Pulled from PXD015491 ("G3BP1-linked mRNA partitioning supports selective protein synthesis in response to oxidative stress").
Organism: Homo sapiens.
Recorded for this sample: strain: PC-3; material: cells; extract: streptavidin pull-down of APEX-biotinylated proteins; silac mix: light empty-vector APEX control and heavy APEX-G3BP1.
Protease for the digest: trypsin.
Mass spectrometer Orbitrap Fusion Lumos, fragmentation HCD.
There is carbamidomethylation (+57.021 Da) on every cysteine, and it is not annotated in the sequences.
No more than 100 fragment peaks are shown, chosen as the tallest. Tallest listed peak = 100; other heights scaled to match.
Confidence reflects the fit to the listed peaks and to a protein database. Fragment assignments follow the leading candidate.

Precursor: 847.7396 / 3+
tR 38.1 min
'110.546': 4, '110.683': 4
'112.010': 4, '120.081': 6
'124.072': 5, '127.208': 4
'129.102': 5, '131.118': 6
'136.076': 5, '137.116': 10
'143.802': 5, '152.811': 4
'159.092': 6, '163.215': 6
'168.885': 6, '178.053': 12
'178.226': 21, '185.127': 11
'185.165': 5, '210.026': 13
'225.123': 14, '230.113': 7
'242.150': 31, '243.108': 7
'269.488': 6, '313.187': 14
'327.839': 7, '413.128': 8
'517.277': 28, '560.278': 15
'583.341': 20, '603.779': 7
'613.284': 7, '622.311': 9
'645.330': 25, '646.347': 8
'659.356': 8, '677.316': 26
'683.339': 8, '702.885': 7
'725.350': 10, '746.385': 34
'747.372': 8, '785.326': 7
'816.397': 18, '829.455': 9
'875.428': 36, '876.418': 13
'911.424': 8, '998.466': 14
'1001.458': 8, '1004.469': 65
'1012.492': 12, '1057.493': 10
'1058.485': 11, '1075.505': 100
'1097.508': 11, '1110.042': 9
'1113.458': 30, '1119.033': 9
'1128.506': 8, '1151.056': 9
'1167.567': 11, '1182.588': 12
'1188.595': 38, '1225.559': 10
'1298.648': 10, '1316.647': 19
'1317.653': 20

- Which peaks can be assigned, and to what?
  185.127: y1
313.187: y2
517.277: y4
645.330: y5
746.385: y6
875.428: y7
1004.469: y8
1075.505: y9
1188.595: y10
1316.647: y11
242.150: b2
1097.508: b9
1225.559: b10
613.284: b10++
677.316: b11++
1057.493: y9-H2O
1058.485: y9-NH3
1298.648: y11-H2O
225.123: b2-NH3
725.350: b12-NH3++
230.113: int(TQ)
120.081: imm(F)
1317.653: y11 isotope

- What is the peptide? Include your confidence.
  LQEDK(+8)EQM(ox)AQQLAEETQGFQR(+10), 0.99

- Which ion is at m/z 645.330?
  m/z: 645.330 | Ion: y5 | Description: the last 5 residues (QGFQR), charge 1+

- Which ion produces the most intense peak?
  The peak at m/z 1075.505 is y9: the last 9 residues (AEETQGFQR), charge 1+.